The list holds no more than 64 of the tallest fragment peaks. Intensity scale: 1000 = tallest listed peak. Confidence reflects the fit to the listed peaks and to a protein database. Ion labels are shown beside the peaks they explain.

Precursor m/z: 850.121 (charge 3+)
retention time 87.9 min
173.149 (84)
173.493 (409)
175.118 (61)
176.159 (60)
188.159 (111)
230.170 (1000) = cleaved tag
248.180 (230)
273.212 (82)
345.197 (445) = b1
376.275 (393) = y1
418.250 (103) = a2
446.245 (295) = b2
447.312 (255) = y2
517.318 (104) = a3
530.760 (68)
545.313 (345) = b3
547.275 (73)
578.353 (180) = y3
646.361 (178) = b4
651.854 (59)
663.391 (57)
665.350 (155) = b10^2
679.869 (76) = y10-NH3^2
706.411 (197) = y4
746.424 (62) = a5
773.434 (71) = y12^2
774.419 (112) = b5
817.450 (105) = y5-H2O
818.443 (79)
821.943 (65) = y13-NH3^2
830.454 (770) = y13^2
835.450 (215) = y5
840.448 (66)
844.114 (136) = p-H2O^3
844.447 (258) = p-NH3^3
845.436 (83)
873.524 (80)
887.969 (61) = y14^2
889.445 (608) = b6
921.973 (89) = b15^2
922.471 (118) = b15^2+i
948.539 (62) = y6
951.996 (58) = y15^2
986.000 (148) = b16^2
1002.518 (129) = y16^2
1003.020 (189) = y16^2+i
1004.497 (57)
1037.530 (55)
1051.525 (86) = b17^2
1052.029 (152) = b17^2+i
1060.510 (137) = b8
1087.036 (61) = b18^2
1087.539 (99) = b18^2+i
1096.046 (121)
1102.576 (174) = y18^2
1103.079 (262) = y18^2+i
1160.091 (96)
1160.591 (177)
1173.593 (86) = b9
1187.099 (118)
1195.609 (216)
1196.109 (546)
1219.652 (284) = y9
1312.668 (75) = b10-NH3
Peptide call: [+229.1629]-DTVTQDNGIRPSSLEQMAK[+229.1629]
Assignment confidence: very high
Chemical formula: C101[13C]8H184N28[15N]2O37S
Theoretical neutral mass: 2547.3368 Da
Backbone bonds with an ion: 16 of 18
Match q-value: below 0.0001
From protein: Trifunctional enzyme subunit beta, mitochondrial (HADHB, A0A8D1ME30)
Location: 310-328
Neutral mass: 2547.341 Da

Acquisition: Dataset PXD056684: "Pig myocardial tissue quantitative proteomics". Taxon: Sus scrofa domesticus. The sample: strain: Large White; material: myocardial tissue. The sample was digested using trypsin. The spectra come from Orbitrap Fusion, and fragmentation was by HCD.